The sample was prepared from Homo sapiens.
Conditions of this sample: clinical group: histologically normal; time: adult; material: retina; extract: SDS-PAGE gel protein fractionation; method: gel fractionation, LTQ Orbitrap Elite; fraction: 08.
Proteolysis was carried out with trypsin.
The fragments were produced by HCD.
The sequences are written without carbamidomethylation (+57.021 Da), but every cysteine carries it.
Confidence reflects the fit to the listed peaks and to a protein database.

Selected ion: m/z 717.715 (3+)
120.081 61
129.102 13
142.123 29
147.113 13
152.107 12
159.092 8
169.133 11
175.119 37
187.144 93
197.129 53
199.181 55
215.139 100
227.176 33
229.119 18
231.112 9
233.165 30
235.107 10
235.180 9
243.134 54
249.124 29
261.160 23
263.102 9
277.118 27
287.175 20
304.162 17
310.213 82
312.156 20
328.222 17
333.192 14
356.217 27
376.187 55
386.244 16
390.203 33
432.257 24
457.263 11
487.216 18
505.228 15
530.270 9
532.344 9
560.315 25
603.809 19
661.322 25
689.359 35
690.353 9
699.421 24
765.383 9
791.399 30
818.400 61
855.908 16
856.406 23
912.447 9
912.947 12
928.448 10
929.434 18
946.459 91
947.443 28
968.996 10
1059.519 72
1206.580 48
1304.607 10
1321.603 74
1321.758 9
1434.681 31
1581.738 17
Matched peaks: 175.119 -> y1 +R, 304.162 -> y2 +E, 432.257 -> y3 +K, 560.315 -> y4 +Q, 689.359 -> y5 +E, 818.400 -> y6 +E, 946.459 -> y7 +Q, 530.270 -> y8++ +L, 603.809 -> y9++ +F, 661.322 -> y10++ +D, 791.399 -> y12++ +FL, 968.996 -> y15++ +LLE, 215.139 -> b2 +LT, 328.222 -> b3 +L, 928.448 -> y7-H2O, 929.434 -> y7-NH3, 1304.607 -> y10-NH3, 197.129 -> b2-H2O, 310.213 -> b3-H2O, 187.144 -> a2, 199.181 -> int. LL-CO, 227.176 -> int. LL, 229.119 -> int. LD, 233.165 -> int. FL-CO, 235.107 -> int. DF-CO, 243.134 -> int. LE, 249.124 -> int. EF-CO, 261.160 -> int. FL, 263.102 -> int. DF, 277.118 -> int. EF, 356.217 -> int. LLE, 376.187 -> int. FLD, 390.203 -> int. LEF, 457.263 -> int. TLLE, 505.228 -> int. EFLD, 120.081 -> immonium F
Peptide: LTLLEFLDFLQEEQKER (confidence 99%)
Calculated monoisotopic mass: 2150.1259 Da
Explained intensity: 68%
Protein: 1-phosphatidylinositol 4,5-bisphosphate phosphodiesterase delta-4 (PLCD4, Q9BRC7)
Position in protein: 222-238
Measured neutral mass: 2150.123 Da
Stretches of unproven order: L1-T2, L4-E5, F6-L7